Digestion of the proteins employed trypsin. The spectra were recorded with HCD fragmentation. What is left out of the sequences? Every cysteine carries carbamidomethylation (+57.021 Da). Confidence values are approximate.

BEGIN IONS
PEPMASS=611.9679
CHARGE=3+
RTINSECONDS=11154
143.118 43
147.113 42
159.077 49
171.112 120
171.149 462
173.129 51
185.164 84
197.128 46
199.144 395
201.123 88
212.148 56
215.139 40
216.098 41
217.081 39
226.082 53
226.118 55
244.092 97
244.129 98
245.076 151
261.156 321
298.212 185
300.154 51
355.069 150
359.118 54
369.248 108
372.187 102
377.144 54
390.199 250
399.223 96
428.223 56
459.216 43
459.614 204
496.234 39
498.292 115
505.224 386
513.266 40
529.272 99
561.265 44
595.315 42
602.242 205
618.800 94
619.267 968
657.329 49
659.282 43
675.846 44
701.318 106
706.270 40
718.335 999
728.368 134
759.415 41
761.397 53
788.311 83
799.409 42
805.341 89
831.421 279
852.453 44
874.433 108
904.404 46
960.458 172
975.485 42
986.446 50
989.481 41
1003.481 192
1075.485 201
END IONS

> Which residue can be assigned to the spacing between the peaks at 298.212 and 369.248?
The gap amounts to 71.036; the matching residue is alanine (A) at residue mass 71.037.

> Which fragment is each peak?
147.113: y1 +K
261.156: y2 +N
390.199: y3 +E
505.224: y4 +N(deam)
619.267: y5 +N
718.335: y6 +V
831.421: y7 +I
960.458: y8 +E
1075.485: y9 +D
199.144: b2 +VV
298.212: b3 +V
369.248: b4 +A
498.292: b5 +E
874.433: b8 +NFD
1003.481: b9 +E
244.129: y2-NH3
372.187: y3-H2O
602.242: y5-NH3
701.318: y6-NH3
595.315: b6-NH3
986.446: b9-NH3
171.149: a2
143.118: internal VA-CO
171.112: internal VA
216.098: internal EN-CO
217.081: internal DE-CO
226.082: internal EN-H2O
244.092: internal EN
245.076: internal DE
300.154: internal VAE
359.118: internal NN(deam)E
377.144: internal NFD
399.223: internal VVAE

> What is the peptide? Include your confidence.
VVVAENFDEIVNN(deam)ENK
Assignment confidence: 95%